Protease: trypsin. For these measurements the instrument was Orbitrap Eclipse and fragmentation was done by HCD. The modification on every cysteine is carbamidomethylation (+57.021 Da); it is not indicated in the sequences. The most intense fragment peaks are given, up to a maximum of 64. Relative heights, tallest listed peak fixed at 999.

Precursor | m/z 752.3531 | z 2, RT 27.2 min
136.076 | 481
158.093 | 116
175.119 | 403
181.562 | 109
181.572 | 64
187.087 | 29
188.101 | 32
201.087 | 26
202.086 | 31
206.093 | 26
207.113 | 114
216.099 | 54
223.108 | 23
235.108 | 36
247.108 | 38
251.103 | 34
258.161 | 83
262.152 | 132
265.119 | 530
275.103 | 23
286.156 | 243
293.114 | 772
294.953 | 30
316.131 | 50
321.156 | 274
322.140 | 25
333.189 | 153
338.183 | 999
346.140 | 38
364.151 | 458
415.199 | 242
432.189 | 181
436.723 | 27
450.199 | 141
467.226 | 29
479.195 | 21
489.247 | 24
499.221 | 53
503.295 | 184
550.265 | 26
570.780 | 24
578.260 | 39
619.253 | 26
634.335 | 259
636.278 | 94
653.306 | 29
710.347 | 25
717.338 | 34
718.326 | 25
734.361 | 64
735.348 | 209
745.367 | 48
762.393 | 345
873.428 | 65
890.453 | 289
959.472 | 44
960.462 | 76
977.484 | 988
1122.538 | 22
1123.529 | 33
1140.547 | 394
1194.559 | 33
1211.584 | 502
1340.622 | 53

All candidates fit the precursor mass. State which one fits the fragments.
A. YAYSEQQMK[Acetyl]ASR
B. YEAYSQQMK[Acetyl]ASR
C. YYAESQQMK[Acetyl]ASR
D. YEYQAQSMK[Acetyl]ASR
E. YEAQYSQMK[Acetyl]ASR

B fits best. Looking at matched b and y ions, we get 9 for A, 15 for B, 10 for C, 8 for D and 12 for E.

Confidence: near certain, 99%
Peak identities:
175.119: y1
262.152: y2
333.189: y3
503.295: y4
634.335: y5
762.393: y6
890.453: y7
977.484: y8
489.247: y8²⁺
1140.547: y9
570.780: y9²⁺
1211.584: y10
1340.622: y11
293.114: b2
364.151: b3
158.093: y1-NH3
745.367: y6-NH3
873.428: y7-NH3
436.723: y7-H2O²⁺
959.472: y8-H2O
960.462: y8-NH3
1122.538: y9-H2O
1123.529: y9-NH3
1194.559: y10-NH3
275.103: b2-H2O
346.140: b3-H2O
265.119: a2
201.087: EA internal
207.113: AY-CO internal
216.099: SQ internal
223.108: YS-CO internal
235.108: AY internal
251.103: YS internal
322.140: AYS internal
450.199: AYSQ internal
136.076: immonium Y